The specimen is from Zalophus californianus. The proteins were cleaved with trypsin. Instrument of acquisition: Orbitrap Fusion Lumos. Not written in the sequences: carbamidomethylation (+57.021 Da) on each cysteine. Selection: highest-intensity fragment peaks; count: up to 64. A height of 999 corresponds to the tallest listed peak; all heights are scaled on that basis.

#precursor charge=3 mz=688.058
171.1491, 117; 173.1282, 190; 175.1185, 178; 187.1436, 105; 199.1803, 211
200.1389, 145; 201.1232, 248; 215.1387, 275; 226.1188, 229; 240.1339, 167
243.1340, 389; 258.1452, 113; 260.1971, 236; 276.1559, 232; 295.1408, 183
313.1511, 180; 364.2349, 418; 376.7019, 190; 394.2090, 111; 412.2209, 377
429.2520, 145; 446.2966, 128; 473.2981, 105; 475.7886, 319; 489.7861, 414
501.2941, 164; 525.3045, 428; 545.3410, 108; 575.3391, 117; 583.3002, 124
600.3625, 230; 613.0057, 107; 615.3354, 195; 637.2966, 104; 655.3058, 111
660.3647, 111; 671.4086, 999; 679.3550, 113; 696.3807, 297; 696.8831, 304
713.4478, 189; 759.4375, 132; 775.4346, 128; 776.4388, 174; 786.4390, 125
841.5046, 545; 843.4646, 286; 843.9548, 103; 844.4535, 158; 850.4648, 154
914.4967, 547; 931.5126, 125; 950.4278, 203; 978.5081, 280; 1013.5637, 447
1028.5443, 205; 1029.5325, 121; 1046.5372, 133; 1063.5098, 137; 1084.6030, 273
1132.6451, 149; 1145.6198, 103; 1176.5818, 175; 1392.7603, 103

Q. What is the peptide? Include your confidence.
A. ILHHVLQHAVAGDPQSVLK (very high)

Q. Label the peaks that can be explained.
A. 260.1971 = y2, 446.2966 = y4, 671.4086 = y6, 786.4390 = y7, 843.4646 = y8, 914.4967 = y9, 1013.5637 = y10, 1084.6030 = y11, 364.2349 = b3, 501.2941 = b4, 600.3625 = b5, 713.4478 = b6, 841.5046 = b7, 489.7861 = b8++, 525.3045 = b9++, 696.3807 = b13++, 215.1387 = y4-NH3++, 199.1803 = a2, 473.2981 = a4, 226.1188 = int PQ, 295.1408 = int PQS-H2O, 313.1511 = int PQS, 412.2209 = int PQSV, 696.8831 = b13++ M+1

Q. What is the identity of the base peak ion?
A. The peak at m/z 671.4086 is assigned to y6, which represents the last 6 residues (PQSVLK), charge 1+.

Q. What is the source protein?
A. Catechol O-methyltransferase (COMT, A0A6J2BGK7), residues 58 to 76.

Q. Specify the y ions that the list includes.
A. y2, y4, y6, y7, y8, y9, y10 and y11.